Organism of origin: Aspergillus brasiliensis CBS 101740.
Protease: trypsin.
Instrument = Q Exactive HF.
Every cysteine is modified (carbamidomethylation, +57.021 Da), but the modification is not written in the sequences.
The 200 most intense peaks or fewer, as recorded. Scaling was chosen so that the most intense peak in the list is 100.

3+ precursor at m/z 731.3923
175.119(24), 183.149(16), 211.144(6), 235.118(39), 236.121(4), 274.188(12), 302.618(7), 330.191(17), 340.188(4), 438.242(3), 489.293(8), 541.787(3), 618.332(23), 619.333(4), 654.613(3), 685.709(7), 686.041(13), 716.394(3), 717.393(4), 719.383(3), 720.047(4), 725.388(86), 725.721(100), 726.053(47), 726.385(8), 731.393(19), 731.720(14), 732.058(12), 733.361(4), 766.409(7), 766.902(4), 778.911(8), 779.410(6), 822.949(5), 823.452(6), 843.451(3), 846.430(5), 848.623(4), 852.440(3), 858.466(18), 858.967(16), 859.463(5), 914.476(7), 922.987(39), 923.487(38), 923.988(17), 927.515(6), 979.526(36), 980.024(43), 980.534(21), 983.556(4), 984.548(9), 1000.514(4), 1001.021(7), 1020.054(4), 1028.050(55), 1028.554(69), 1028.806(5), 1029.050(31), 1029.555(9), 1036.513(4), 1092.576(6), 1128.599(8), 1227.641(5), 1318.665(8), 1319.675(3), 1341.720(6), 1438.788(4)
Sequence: HPLEALGRPEFVLDEWKR (0.99)
Theoretical neutral mass: 2191.1538 Da; Cleavages seen: 13 of 17; Species: Aspergillus brasiliensis; Order not shown by the fragments: G7-R8, P9-E10, F11-V12, W16-K17
Explained peaks: 175.119 y1 | 183.149 int(PL-CO) | 211.144 int(PL) | 235.118 b2 | 236.121 b2 M+1 | 330.191 b3-H2O | 340.188 int(PLE) | 489.293 y3 | 541.787 b10-H2O^2 | 618.332 y4 | 619.333 y4 M+1 | 685.709 y17^3 | 686.041 y17^3 M+1 | 725.388 parent-H2O^3 | 725.721 parent-H2O^3 M+1 | 726.053 parent-H2O^3 M+2 | 726.385 parent-H2O^3 M+3 | 731.393 parent^3 | 733.361 y5 | 766.409 y12^2 | 778.911 b14-H2O^2 | 779.410 b14-H2O^2 M+1 | 822.949 y13^2 | 823.452 y13^2 M+1 | 843.451 b15-H2O^2 | 846.430 y6 | 852.440 b15^2 | 858.466 y14^2 | 858.967 y14^2 M+1 | 859.463 y14^2 M+2 | 914.476 y15-NH3^2 | 922.987 y15^2 | 923.487 y15^2 M+1 | 923.988 y15^2 M+2 | 927.515 y7-H2O | 979.526 y16^2 | 980.024 y16^2 M+1 | 980.534 y16^2 M+2 | 1000.514 b17-H2O^2 | 1001.021 b17-NH3^2 | 1028.050 y17^2 | 1028.554 y17^2 M+1 | 1029.050 y17^2 M+2 | 1029.555 y17^2 M+3 | 1092.576 y8 | 1318.665 y10 | 1319.675 y10 M+1